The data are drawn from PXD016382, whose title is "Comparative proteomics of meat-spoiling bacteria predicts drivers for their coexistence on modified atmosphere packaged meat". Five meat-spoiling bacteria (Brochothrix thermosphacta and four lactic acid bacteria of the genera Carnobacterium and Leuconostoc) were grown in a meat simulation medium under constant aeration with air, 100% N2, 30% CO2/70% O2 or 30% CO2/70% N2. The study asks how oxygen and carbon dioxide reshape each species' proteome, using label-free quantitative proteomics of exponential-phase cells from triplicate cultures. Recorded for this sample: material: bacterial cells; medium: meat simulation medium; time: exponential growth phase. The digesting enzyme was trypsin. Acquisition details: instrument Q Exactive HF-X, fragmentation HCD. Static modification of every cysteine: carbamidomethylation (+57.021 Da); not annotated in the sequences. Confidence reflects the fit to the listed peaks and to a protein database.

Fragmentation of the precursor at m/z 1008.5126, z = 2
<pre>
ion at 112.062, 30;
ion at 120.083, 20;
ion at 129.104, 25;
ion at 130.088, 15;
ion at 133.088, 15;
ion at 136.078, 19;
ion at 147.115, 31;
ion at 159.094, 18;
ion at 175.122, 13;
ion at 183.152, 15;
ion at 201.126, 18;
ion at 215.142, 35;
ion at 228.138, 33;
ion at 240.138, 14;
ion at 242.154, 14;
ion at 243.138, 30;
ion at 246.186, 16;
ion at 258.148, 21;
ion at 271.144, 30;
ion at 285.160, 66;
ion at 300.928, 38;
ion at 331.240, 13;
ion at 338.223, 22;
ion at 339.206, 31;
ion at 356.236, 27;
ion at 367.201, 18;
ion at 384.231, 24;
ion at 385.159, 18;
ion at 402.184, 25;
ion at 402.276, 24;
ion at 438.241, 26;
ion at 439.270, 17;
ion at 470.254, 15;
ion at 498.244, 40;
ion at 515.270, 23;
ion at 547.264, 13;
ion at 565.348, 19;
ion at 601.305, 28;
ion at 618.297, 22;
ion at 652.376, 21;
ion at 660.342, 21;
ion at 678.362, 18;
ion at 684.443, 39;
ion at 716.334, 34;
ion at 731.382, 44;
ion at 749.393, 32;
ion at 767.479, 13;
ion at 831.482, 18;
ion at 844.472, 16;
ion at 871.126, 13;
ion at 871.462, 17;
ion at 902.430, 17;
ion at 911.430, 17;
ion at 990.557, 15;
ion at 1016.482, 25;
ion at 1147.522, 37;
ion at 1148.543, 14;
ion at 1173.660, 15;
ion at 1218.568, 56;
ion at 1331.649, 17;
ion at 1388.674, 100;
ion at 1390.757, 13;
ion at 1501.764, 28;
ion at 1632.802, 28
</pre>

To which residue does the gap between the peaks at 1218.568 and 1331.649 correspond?
The spacing comes out at 113.081. That corresponds to leucine or isoleucine (L/I), residue mass 113.084.

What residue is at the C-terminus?
The residue is lysine (K).

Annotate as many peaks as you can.
147.115 y1 | 438.241 y3 | 601.305 y4 | 716.334 y5 | 902.430 y7 | 1016.482 y8 | 1147.522 y9 | 1218.568 y10 | 1331.649 y11 | 1388.674 y12 | 1501.764 y13 | 1632.802 y14 | 228.138 b2 | 285.160 b3 | 384.231 b4 | 515.270 b5 | 129.104 y1-H2O | 130.088 y1-NH3 | 258.148 y2-NH3 | 367.201 b4-NH3 | 498.244 b5-NH3 | 356.236 a4 | 242.154 internal-GLA | 271.144 internal-NGV | 402.184 internal-NGVM | 136.078 Y immonium

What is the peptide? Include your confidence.
1. LNGVMIGLAMNSVDYYQK, probability 99%

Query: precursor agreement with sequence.
Theoretical m/z = 1008.5001, thus error = +12.4 ppm.

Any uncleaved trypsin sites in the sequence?
No site was missed.

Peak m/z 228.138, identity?
m/z 228.138, ion b2, the first 2 residues (LN), charge 1+.